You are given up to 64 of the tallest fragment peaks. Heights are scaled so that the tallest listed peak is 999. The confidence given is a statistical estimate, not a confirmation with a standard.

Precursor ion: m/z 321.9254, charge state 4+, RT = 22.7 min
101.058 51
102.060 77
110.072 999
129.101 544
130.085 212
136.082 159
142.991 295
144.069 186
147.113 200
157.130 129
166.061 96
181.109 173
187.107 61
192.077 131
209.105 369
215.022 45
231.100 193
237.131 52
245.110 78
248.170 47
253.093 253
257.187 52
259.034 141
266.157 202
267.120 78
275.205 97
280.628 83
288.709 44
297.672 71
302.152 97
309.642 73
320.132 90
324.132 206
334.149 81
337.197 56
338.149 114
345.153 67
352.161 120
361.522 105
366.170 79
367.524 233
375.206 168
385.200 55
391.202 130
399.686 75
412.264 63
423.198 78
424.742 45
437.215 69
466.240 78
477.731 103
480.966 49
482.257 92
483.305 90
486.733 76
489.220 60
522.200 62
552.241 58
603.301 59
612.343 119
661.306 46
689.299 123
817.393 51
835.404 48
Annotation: 147.113 -> y_1, 275.205 -> y_2, 412.264 -> y_3, 483.305 -> y_4, 612.343 -> y_5, 375.206 -> y_6++, 424.742 -> y_7++, 482.257 -> y_8++, 367.524 -> y_9+++, 391.202 -> y_10+++, 437.215 -> b_4, 129.101 -> y_1-H2O, 130.085 -> y_1-NH3, 297.672 -> y_5-H2O++, 324.132 -> internal-AHD, 337.197 -> internal-AHK, 352.161 -> internal-HDV, 423.198 -> internal-AHDV, 466.240 -> internal-EAHK, 489.220 -> internal-HDVH, 110.072 -> imm(H)
Ranked matches:
1) LAHDVHEAHKK (prob. 99%)
Theoretical neutral mass: 1283.6735 Da | Mass error: -0.8 ppm | Share of listed intensity explained: 45% | Bonds covered: 10 of 10 | Precursor neutral mass: 1283.672 Da

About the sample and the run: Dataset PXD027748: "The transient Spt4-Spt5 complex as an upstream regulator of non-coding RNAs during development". Taxonomy: Paramecium tetraurelia. The sample: material: whole-cell extract; time: beginning of sexual cycle (meiosis); medium: WGP medium, then starved; extract: anti-FLAG immunoprecipitate. Digestion was done with trypsin. Which instrument? Q Exactive.